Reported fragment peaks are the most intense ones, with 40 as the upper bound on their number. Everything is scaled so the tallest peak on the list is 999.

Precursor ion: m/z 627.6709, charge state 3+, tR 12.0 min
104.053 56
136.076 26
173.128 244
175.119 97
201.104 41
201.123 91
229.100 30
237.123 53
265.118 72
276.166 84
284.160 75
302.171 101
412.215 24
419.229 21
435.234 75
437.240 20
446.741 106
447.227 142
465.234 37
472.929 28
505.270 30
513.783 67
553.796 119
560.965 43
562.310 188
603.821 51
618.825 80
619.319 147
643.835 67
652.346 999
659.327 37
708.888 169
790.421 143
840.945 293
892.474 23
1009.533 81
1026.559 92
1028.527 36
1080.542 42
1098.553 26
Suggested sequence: SITYLPGKEPHPRETR, almost certain
Modified residues: none
Chemical formula: C83H133N25O25
Calculated monoisotopic mass: 1879.9904 Da
Share of listed intensity explained: 71%
Cleavages seen: 8 of 15
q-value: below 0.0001
Protein match: NADH dehydrogenase (Quinone) (Amuc_1612, B2ULY8)
Taxon: Akkermansia muciniphila
Observed mass: 1879.991 Da
Order taken from the database: S1-I2, G7-E9, P10-E14
Fragment matches: y1 = 175.119; y2 = 276.166; y7 = 892.474; y7(2+) = 446.741; y10(2+) = 603.821; y11(2+) = 652.346; y12(2+) = 708.888; y13(2+) = 790.421; y14(2+) = 840.945; y14(3+) = 560.965; b2 = 201.123; b3 = 302.171; b4 = 465.234; y11-NH3(2+) = 643.835; b3-H2O = 284.160; b4-H2O = 447.227; a2 = 173.128; a4 = 437.240; int TY-CO = 237.123; int TY = 265.118; imm Y = 136.076

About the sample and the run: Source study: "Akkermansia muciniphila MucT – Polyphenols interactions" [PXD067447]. Sample organism: Akkermansia muciniphila ATCC BAA-835. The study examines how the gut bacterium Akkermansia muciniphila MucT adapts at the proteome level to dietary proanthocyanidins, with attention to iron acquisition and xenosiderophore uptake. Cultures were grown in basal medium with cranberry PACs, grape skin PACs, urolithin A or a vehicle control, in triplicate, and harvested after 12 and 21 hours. Sample details: strain: MucT (ATCC BAA-835); material: cells; medium: basal medium; treatment: vehicle control; time: 21 h. Cleaved with trypsin. The instrument in this experiment was Orbitrap Exploris 480; ions were fragmented by HCD.